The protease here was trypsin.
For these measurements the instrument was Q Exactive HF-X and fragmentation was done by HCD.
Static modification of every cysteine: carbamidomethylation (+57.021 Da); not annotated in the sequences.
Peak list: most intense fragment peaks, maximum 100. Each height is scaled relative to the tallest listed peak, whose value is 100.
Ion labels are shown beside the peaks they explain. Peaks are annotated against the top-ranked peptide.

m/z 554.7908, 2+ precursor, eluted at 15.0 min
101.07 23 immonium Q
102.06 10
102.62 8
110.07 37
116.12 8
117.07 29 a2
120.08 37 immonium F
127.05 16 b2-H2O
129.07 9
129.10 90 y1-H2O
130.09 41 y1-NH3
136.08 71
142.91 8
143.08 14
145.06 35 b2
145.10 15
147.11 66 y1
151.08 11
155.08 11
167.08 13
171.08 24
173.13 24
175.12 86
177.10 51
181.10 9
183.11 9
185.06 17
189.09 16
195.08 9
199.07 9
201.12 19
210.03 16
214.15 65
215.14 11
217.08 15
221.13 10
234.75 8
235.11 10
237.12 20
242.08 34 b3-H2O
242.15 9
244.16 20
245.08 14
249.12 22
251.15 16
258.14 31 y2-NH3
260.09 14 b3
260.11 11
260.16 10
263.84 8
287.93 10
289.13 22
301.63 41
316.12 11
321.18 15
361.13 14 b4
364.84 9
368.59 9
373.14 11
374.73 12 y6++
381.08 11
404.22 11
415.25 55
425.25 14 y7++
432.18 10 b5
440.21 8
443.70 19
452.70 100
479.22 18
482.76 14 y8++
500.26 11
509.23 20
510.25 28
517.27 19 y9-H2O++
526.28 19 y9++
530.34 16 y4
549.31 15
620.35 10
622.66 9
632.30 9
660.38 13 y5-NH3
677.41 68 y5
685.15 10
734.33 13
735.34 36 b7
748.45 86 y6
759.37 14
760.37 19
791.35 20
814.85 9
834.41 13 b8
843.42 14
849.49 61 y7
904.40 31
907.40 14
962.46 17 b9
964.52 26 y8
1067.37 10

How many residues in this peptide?
Length: 10 residues.

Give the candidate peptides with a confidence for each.
#1 GSDTAFRVQK (0.99)

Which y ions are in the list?
y1, y4, y5, y6, y7, y8 and y9.

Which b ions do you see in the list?
b2, b3, b4, b5, b7, b8 and b9.

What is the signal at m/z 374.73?
mz=374.73; ion=y6++; description=the last 6 residues (AFRVQK), charge 2+

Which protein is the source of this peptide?
Collagen alpha-1(XI) chain isoform X5 (col11a1.L, A0A8J1MXJ6), residues 72 to 81; the same sequence is also encoded elsewhere (other genes: 1).